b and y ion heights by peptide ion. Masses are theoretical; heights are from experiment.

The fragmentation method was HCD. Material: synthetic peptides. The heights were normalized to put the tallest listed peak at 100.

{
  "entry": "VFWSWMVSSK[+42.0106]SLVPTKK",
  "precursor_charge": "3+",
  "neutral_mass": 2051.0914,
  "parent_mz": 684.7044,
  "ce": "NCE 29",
  "mz_array": [147.11, 247.14, 473.31, 515.32, 572.38, 608.37, 673.89, 766.93, 772.49, 810.44, 903.48, 942.60, 977.02, 1029.63, 1116.66, 1215.73, 1346.77],
  "intensity_array": [17, 20, 77, 5, 17, 7, 24, 36, 15, 46, 100, 22, 18, 8, 42, 21, 8],
  "label": ["y1", "b2", "y4", "y9++", "y5", "y11++", "y12++", "y13++", "y7", "y14++", "y15++", "y8", "y16++", "y9", "y10", "y11", "y12"]
}

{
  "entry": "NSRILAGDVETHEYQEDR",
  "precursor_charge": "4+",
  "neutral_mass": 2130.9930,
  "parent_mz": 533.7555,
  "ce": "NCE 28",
  "mz_array": [175.12, 202.08, 236.14, 290.15, 292.68, 328.20, 358.18, 414.22, 419.19, 435.86, 471.27, 488.71, 528.28, 529.26, 539.23, 547.25, 584.35, 603.75, 644.31, 653.29, 655.39, 673.32, 710.31, 710.80, 712.41, 739.31, 774.83, 793.38, 827.44, 831.37, 839.35, 976.41, 1077.46, 1206.50],
  "intensity_array": [11, 1, 3, 7, 6, 1, 11, 4, 7, 9, 34, 16, 4, 2, 29, 8, 37, 44, 13, 46, 15, 23, 14, 32, 4, 100, 61, 3, 17, 4, 19, 11, 8, 3],
  "label": ["y1", "b2", "b4++", "y2", "b5++", "b6++", "b3", "b8++", "y3", "y10+++", "b4", "y7++", "b10++", "b14+++", "y8++", "y4", "b5", "y9++", "y16+++", "y10++", "b6", "y17+++", "y5", "y11++", "b7", "y12++", "y13++", "b14++", "b8", "y14++", "y6", "y7", "y8", "y9"]
}

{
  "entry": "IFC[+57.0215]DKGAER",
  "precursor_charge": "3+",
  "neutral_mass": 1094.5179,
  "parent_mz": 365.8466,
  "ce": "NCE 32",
  "mz_array": [175.12, 261.16, 280.66, 304.16, 338.17, 375.20, 418.19, 432.22, 491.72, 560.32, 675.34, 835.37],
  "intensity_array": [37, 2, 10, 7, 8, 11, 80, 100, 37, 74, 76, 25],
  "label": ["y1", "b2", "y5++", "y2", "y6++", "y3", "y7++", "y4", "y8++", "y5", "y6", "y7"]
}

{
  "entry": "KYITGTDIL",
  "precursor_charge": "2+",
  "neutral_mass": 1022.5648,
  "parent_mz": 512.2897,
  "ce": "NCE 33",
  "mz_array": [132.10, 245.19, 292.17, 405.25, 506.30, 563.32, 664.37, 779.39, 892.48],
  "intensity_array": [46, 6, 3, 17, 8, 4, 6, 100, 17],
  "label": ["y1", "y2", "b2", "b3", "b4", "b5", "b6", "b7", "b8"]
}

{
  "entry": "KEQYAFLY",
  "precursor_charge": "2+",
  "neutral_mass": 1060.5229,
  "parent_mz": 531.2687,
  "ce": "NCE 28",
  "mz_array": [182.08, 258.14, 295.17, 310.66, 384.19, 386.20, 440.73, 442.23, 549.27, 620.30, 767.37, 880.46],
  "intensity_array": [100, 2, 31, 4, 3, 3, 2, 2, 5, 27, 96, 73],
  "label": ["y1", "b2", "y2", "b5++", "b6++", "b3", "b7++", "y3", "b4", "b5", "b6", "b7"]
}

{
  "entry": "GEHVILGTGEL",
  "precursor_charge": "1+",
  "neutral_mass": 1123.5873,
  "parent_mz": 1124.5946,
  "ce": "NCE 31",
  "mz_array": [324.13, 423.20, 476.24, 536.28, 589.32, 649.37, 702.40, 706.39, 807.44, 864.46, 938.53, 993.50],
  "intensity_array": [73, 100, 3, 68, 3, 33, 3, 9, 10, 2, 3, 7],
  "label": ["b3", "b4", "y5", "b5", "y6", "b6", "y7", "b7", "b8", "b9", "y9", "b10"]
}

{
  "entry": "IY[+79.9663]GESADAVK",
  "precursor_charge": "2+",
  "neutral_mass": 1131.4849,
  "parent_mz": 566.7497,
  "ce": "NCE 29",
  "mz_array": [147.11, 246.18, 317.22, 357.12, 414.14, 432.25, 503.28, 543.19, 590.31, 701.25, 719.36, 776.38, 816.28, 887.32, 986.39, 1019.41],
  "intensity_array": [23, 9, 17, 55, 7, 6, 6, 10, 20, 2, 5, 100, 12, 9, 3, 89],
  "label": ["y1", "y2", "y3", "b2", "b3", "y4", "y5", "b4", "y6", "b6", "y7", "y8", "b7", "b8", "b9", "y9"]
}

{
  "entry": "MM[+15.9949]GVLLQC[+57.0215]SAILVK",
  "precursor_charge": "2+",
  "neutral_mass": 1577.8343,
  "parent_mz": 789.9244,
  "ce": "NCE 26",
  "mz_array": [147.11, 246.18, 279.08, 336.10, 359.27, 435.17, 472.35, 548.26, 661.34, 790.45, 918.51, 1031.59, 1144.68, 1220.58, 1243.74, 1300.77, 1432.74],
  "intensity_array": [5, 3, 9, 7, 6, 13, 1, 6, 3, 100, 14, 18, 21, 2, 4, 10, 2],
  "label": ["y1", "y2", "b2", "b3", "y3", "b4", "y4", "b5", "b6", "y7", "y8", "y9", "y10", "b11", "y11", "y12", "b13"]
}